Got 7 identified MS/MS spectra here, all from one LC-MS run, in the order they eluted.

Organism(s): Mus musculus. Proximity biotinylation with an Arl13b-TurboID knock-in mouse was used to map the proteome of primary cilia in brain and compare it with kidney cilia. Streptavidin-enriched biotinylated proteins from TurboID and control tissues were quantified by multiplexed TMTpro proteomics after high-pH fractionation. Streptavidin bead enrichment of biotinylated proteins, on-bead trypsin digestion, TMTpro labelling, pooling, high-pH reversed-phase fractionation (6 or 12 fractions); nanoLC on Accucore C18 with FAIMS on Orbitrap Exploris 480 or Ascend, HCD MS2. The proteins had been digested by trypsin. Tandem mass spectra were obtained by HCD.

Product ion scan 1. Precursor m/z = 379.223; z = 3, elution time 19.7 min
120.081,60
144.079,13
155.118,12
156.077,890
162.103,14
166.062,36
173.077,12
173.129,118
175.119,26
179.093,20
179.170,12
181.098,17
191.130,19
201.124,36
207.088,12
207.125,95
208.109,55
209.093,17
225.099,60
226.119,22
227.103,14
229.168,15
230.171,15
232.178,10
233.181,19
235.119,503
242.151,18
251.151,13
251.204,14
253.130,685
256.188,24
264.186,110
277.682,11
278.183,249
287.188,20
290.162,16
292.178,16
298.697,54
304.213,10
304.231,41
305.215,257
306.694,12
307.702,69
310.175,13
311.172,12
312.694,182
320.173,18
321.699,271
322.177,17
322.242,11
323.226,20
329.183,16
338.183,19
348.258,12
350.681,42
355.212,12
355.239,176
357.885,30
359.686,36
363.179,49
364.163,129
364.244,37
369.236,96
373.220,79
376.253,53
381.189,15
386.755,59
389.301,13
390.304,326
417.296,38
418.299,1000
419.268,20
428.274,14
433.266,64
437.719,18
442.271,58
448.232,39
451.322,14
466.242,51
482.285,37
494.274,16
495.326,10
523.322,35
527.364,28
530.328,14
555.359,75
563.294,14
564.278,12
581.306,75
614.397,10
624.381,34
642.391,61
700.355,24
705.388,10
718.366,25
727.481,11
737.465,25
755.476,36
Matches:
* [TMTpro]-LHSLQPH	0.98
Chemical formula: C45[13C]7H83N13[15N]2O13
Cleavage: one end was not made by the enzyme
Residues the ladder does not order: none
Assignments: {"418.299": "b1", "156.077": "y1", "253.130": "y2", "235.119": "y2-H2O", "390.304": "a1", "321.699": "b3++", "305.215": "cleaved tag", "278.183": "b2++", "312.694": "b3-H2O++", "364.163": "y3-NH3", "173.129": "internal SL-CO", "369.236": "b4-H2O++", "373.220": "p-H2O+++", "555.359": "b2", "581.306": "y5", "433.266": "b5-H2O++", "642.391": "b3", "225.099": "internal HS", "442.271": "b5++", "466.242": "internal HSLQ", "363.179": "y3-H2O", "350.681": "y6-H2O++", "482.285": "b6-NH3++", "359.686": "y6++", "755.476": "b4", "201.124": "internal SL", "624.381": "b3-H2O", "527.364": "a2", "737.465": "b4-H2O", "718.366": "y6", "700.355": "y6-H2O", "226.119": "internal QP", "338.183": "internal HSL", "320.173": "internal HSL-H2O", "242.151": "internal LQ", "329.183": "internal SLQ", "494.274": "y4", "381.189": "y3", "563.294": "y5-H2O", "311.172": "internal SLQ-H2O", "564.278": "y5-NH3", "207.088": "internal HS-H2O", "727.481": "a4", "614.397": "a3"}

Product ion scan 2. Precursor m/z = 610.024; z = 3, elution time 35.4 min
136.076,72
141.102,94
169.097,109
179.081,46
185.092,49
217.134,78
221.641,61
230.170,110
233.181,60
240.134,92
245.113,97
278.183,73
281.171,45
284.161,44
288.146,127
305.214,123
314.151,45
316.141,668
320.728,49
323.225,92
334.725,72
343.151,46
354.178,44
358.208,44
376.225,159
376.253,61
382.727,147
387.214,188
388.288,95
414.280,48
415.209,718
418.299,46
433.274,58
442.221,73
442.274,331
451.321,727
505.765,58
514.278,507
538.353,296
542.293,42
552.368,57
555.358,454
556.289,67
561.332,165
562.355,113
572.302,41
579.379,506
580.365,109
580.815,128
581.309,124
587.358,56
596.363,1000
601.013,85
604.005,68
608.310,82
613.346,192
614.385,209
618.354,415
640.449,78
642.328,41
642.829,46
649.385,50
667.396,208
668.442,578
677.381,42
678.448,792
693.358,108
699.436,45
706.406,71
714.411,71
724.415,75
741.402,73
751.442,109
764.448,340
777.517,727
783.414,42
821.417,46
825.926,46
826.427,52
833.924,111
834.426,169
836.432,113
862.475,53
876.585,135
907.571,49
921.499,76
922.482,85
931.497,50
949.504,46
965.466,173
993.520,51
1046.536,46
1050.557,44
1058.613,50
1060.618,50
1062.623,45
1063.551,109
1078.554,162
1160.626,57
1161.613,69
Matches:
* [TMTpro]-HLIPAANT[Dehydrated]GESK[TMTpro]	0.85
Chemical formula: C69[13C]14H136N18[15N]4O23
Residues the ladder does not order: P4-A6, N7-T8
Assignments: {"451.321": "y1", "668.442": "b3", "555.358": "b2", "442.274": "b1", "538.353": "y2", "667.396": "y3", "580.815": "y9++", "305.214": "cleaved tag", "240.134": "internal PAA", "640.449": "a3", "921.499": "y6", "724.415": "y4", "278.183": "b2++", "334.725": "b3++", "706.406": "y4-H2O", "221.641": "b1++", "1160.626": "y9", "649.385": "y3-H2O", "907.571": "b6", "414.280": "a1", "1046.536": "y8-NH3", "354.178": "internal PAAN", "572.302": "y9-NH3++"}

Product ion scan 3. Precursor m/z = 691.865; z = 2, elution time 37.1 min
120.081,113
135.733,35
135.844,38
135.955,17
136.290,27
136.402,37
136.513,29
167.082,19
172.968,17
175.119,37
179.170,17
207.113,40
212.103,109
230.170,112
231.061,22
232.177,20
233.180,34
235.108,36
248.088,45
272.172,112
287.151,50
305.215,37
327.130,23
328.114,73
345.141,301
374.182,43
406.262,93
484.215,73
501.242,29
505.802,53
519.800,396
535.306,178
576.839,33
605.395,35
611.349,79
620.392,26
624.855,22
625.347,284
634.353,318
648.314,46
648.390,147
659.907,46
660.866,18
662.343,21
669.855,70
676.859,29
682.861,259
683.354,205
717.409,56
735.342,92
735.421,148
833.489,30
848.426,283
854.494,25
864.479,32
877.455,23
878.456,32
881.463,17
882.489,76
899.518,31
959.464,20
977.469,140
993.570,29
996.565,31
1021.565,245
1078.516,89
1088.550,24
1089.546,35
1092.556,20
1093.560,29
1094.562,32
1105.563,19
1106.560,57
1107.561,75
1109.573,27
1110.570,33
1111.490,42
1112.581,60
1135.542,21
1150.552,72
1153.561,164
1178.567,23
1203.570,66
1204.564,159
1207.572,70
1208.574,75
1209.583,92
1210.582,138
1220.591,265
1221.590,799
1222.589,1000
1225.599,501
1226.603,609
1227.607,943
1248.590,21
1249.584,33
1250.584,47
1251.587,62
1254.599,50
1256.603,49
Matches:
* [TMTpro]-TEISFRPND	0.99
Chemical formula: C54[13C]7H96N14[15N]2O20
Cleavage: one end was not made by the enzyme
Residues the ladder does not order: none
Assignments: {"519.800": "b6++", "345.141": "y3", "625.347": "b8++", "848.426": "y7", "682.861": "p-H2O++", "1021.565": "b6-NH3", "683.354": "p-NH3++", "535.306": "b2", "735.421": "b4", "648.390": "b3", "977.469": "y8", "120.081": "imm. F", "406.262": "b1", "735.342": "y6", "882.489": "b5", "328.114": "y3-NH3", "484.215": "y4-NH3", "717.409": "b4-H2O", "648.314": "y5", "248.088": "y2", "305.215": "cleaved tag", "864.479": "b5-H2O", "501.242": "y4", "620.392": "a3", "854.494": "a5", "327.130": "y3-H2O", "231.061": "y2-NH3", "959.464": "y8-H2O"}

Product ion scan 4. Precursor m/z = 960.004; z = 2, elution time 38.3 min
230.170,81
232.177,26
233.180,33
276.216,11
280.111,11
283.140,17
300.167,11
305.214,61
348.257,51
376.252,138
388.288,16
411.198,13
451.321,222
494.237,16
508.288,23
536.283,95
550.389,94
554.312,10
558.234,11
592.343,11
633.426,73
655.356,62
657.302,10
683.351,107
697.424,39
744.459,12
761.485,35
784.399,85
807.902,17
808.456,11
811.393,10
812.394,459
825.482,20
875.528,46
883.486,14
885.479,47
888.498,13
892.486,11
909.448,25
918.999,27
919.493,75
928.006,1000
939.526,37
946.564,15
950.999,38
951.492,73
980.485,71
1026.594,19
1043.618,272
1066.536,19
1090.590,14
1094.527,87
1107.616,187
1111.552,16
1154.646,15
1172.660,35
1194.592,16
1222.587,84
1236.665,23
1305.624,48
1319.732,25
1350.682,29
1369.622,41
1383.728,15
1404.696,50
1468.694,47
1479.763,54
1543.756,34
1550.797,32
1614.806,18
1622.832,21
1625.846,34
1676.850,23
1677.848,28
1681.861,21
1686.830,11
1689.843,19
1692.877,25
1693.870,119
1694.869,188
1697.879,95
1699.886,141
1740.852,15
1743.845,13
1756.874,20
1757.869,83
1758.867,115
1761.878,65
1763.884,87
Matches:
* [TMTpro]-AC[Carbamidomethyl]FEPANQM[Oxidation]VK[TMTpro]	0.99
Chemical formula: C71[13C]14H137N17[15N]4O24S2
Cleavage: one end was not made by the enzyme
Residues the ladder does not order: none
Assignments: {"928.006": "p-CH4SO++", "812.394": "b4", "1043.618": "y7-CH4SO", "451.321": "y1", "1107.616": "y7", "376.252": "b1", "683.351": "b3", "536.283": "b2", "550.389": "y2", "1094.527": "b7", "784.399": "a4", "1222.587": "b8", "951.492": "p-NH3++", "633.426": "y3-CH4SO", "980.485": "b6", "655.356": "a3", "305.214": "cleaved tag", "1479.763": "y10-CH4SO", "348.257": "a1", "1404.696": "b10-CH4SO", "1305.624": "b9-CH4SO", "1468.694": "b10", "875.528": "y5-CH4SO", "1369.622": "b9", "697.424": "y3", "950.999": "p-H2O++", "939.526": "y5", "1172.660": "y8-CH4SO", "761.485": "y4-CH4SO", "1543.756": "y10", "1319.732": "y9-CH4SO", "909.448": "b5", "1236.665": "y8", "508.288": "a2", "825.482": "y4", "1066.536": "a7", "283.140": "internal PAN", "1194.592": "a8", "1383.728": "y9", "946.564": "y6-CH4SO", "1090.590": "y7-NH3", "411.198": "internal PANQ", "808.456": "y4-NH3", "558.234": "internal PANQM[Oxidation]", "554.312": "y7++", "657.302": "internal PANQM[Oxidation]V"}

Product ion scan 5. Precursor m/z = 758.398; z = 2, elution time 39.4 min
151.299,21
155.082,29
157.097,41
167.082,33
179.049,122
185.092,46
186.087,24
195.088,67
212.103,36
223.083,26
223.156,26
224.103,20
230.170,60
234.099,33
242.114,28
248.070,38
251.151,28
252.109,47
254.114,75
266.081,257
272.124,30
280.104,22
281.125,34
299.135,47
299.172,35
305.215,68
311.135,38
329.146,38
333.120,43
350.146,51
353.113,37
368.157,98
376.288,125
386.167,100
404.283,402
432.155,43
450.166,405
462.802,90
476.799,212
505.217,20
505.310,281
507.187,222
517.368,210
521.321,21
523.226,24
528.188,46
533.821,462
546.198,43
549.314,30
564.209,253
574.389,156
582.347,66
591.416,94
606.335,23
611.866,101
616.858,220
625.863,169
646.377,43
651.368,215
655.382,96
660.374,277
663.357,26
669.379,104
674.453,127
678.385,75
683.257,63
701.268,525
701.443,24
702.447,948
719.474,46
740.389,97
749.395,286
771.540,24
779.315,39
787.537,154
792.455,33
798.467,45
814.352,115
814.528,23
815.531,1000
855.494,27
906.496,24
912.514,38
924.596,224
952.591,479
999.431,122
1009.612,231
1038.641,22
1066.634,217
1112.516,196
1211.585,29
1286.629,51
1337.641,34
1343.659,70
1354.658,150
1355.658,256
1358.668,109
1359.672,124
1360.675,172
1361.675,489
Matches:
* [TMTpro]-VLGQLHGGPSSC[Carbamidomethyl]	0.99
Chemical formula: C58[13C]7H107N17[15N]2O20S
Cleavage: one end was not made by the enzyme
Residues the ladder does not order: none
Assignments: {"815.531": "b5", "702.447": "b4", "701.268": "y7", "952.591": "b6", "533.821": "b8++", "450.166": "y4", "404.283": "b1", "749.395": "p-H2O++", "505.310": "b7++", "660.374": "b11-H2O++", "266.081": "y2", "564.209": "y6", "1009.612": "b7", "924.596": "a6", "507.187": "y5", "616.858": "b10-H2O++", "1066.634": "b8", "476.799": "b6++", "517.368": "b2", "1112.516": "y11", "625.863": "b10++", "574.389": "b3", "787.537": "a5", "674.453": "a4", "376.288": "a1", "179.049": "y1", "999.431": "y10", "814.352": "y8", "669.379": "b11++", "254.114": "internal PSS-H2O", "305.215": "cleaved tag", "195.088": "internal HG", "582.347": "b9++", "683.257": "y7-H2O", "252.109": "internal HGG", "299.135": "internal GGPS", "185.092": "internal PS", "432.155": "y4-H2O", "546.198": "y6-H2O", "157.097": "internal PS-CO", "248.070": "y2-H2O", "329.146": "internal GPSS", "353.113": "y3", "212.103": "internal GGP", "299.172": "internal LGQ", "167.082": "internal PS-H2O", "272.124": "internal PSS", "155.082": "internal GP", "242.114": "internal GPS", "251.151": "internal LH", "223.156": "internal LH-CO", "186.087": "internal GQ", "1038.641": "a8", "224.103": "internal GPS-H2O"}

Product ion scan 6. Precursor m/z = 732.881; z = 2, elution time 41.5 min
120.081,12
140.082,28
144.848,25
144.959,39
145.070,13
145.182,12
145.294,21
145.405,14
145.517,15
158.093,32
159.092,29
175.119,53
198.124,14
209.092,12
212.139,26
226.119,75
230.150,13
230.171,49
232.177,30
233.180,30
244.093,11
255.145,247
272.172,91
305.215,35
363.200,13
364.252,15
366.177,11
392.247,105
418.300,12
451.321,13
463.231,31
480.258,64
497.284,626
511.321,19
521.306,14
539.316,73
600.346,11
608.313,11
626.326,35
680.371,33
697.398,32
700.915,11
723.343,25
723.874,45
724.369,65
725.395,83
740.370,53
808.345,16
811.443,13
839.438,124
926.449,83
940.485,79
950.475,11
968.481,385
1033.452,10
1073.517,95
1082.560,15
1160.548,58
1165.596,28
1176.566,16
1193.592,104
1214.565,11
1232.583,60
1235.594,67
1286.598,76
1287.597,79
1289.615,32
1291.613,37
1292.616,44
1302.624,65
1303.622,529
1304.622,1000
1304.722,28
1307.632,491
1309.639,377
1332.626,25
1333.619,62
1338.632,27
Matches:
* [TMTpro]-SFWNEPQPR	0.99
Chemical formula: C61[13C]7H98N16[15N]2O18
Cleavage: one end was not made by the enzyme
Residues the ladder does not order: P6-Q7
Assignments: {"497.284": "y4", "968.481": "b5", "255.145": "y2-NH3", "839.438": "b4", "392.247": "b1", "1193.592": "b7", "1073.517": "y8", "272.172": "y2", "725.395": "b3", "926.449": "y7", "940.485": "a5", "539.316": "b2", "724.369": "p-NH3++", "480.258": "y4-NH3", "740.370": "y6", "175.119": "y1", "723.874": "p-H2O++", "305.215": "cleaved tag", "626.326": "y5", "697.398": "a3", "158.093": "y1-NH3", "159.092": "imm. W", "1165.596": "a7", "723.343": "y6-NH3", "511.321": "a2", "1176.566": "b7-NH3", "364.252": "a1", "521.306": "b2-H2O", "811.443": "a4", "120.081": "imm. F", "608.313": "y5-H2O", "950.475": "b5-H2O"}

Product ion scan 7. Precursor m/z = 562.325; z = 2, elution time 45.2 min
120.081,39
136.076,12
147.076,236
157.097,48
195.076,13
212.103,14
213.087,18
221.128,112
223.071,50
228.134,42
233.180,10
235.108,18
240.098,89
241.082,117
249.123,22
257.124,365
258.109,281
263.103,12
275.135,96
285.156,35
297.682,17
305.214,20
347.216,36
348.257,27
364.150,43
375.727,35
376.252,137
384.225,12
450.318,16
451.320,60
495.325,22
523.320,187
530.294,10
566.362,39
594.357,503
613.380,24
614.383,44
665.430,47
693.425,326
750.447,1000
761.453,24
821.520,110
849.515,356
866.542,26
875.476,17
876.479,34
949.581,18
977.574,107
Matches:
* [TMTpro]-AFAVGVQQ	0.99
Chemical formula: C45[13C]7H83N11[15N]2O14
Cleavage: one end was not made by the enzyme
Residues the ladder does not order: none
Assignments: {"750.447": "b5", "594.357": "b3", "257.124": "y2-H2O", "849.515": "b6", "693.425": "b4", "258.109": "y2-NH3", "147.076": "y1", "523.320": "b2", "376.252": "b1", "821.520": "a6", "977.574": "b7", "275.135": "y2", "157.097": "internal VG", "665.430": "a4", "228.134": "internal VQ", "566.362": "a3", "120.081": "imm. F", "285.156": "internal GVQ", "348.257": "a1", "495.325": "a2", "305.214": "cleaved tag", "949.581": "a7", "384.225": "internal VGVQ", "530.294": "y5"}